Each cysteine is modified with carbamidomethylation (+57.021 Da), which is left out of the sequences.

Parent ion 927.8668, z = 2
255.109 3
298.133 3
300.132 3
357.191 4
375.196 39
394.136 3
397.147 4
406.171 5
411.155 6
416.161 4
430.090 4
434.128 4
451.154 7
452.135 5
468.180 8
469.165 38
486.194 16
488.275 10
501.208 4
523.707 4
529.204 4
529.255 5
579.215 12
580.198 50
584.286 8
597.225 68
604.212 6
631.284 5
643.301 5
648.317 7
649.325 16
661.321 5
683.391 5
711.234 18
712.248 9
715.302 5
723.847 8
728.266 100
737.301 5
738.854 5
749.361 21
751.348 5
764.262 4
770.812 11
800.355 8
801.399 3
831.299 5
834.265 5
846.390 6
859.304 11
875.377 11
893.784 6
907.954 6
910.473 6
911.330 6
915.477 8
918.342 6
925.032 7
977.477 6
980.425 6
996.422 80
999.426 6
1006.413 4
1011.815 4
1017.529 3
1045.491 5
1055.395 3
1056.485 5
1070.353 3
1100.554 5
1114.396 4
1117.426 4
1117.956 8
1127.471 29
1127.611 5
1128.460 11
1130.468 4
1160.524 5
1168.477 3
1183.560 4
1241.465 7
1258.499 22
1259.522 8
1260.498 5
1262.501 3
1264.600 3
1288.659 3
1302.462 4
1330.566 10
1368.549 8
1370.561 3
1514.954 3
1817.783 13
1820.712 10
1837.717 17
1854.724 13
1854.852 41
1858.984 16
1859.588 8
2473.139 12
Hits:
1) [-17.0265]-QGENGQMMSCTCLGNGK (confident)
Formula: C70H115N23O28S4
Theoretical neutral mass: 1853.7165 Da
Precursor error: +1.4 ppm
Explained intensity: 53%
Bond coverage: 8 of 16
Taxon: Homo sapiens
Observed mass: 1853.719 Da
Order taken from the database: Q1-G5, S9-C10, G14-K17
Marked peaks: 300.132 -> internal-NGQ | 375.196 -> y4 | 394.136 -> b4-H2O | 451.154 -> b5-H2O | 452.135 -> b5-NH3 | 469.165 -> b5 | 488.275 -> y5 | 579.215 -> b6-H2O | 580.198 -> b6-NH3 | 597.225 -> b6 | 631.284 -> y6-NH3 | 648.317 -> y6 | 711.234 -> b7-NH3 | 728.266 -> b7 | 749.361 -> y7 | 770.812 -> y14-NH3^2+ | 859.304 -> b8 | 996.422 -> y9 | 1127.471 -> y10 | 1241.465 -> y11-NH3 | 1258.499 -> y11 | 1368.549 -> y12-H2O | 1854.724 -> parent

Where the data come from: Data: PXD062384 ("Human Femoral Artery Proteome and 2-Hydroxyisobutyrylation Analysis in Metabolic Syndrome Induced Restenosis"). Source species: Homo sapiens. Peptides were produced with trypsin as the protease. Measurements were performed with timsTOF Pro as the instrument. Where isotope peaks gave a fragment's charge, it was converted to its singly charged m/z.